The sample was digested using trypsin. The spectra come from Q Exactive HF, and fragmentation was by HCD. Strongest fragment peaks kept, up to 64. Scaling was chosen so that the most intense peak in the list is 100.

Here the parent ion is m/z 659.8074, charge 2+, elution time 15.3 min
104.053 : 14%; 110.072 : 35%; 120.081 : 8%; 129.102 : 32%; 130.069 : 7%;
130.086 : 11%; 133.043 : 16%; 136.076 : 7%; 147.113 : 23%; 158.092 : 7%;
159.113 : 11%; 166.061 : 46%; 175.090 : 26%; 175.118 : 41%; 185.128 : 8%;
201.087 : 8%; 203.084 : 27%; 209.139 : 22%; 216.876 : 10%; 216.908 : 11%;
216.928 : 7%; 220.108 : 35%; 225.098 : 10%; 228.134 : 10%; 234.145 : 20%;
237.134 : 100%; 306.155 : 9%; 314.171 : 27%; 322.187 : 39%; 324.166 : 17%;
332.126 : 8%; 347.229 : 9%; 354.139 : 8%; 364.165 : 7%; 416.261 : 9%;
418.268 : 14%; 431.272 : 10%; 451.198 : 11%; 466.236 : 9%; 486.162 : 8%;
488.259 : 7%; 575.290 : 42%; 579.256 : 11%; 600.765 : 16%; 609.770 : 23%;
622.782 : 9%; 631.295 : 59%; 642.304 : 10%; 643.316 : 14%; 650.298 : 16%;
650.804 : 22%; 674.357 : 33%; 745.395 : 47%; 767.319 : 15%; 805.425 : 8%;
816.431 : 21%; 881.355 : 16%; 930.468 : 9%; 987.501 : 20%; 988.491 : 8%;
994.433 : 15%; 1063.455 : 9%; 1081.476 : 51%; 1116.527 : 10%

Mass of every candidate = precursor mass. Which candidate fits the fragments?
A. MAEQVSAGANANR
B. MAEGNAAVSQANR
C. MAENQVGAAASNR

B.

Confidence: high, 90%
Labelled peaks: 104.053 (Imm-M) | 158.092 (y1-NH3) | 175.090 (a2) | 175.118 (y1) | 203.084 (b2) | 332.126 (b3) | 486.162 (b5-NH3) | 488.259 (y4) | 575.290 (y5) | 650.804 (precursor-H2O++) | 674.357 (y6) | 745.395 (y7) | 816.431 (y8) | 930.468 (y9) | 987.501 (y10) | 1116.527 (y11)
Apparently also in the isolation window: VHSLNGMGASGC[Carbamidomethyl]K, charge 2, m/z 659.31; its peaks: 147.113 (y1) | 237.134 (b2) | 324.166 (b3) | 364.165 (y3) | 451.198 (y4) | 579.256 (y6) | 767.319 (y8) | 881.355 (y9) | 1081.476 (y11)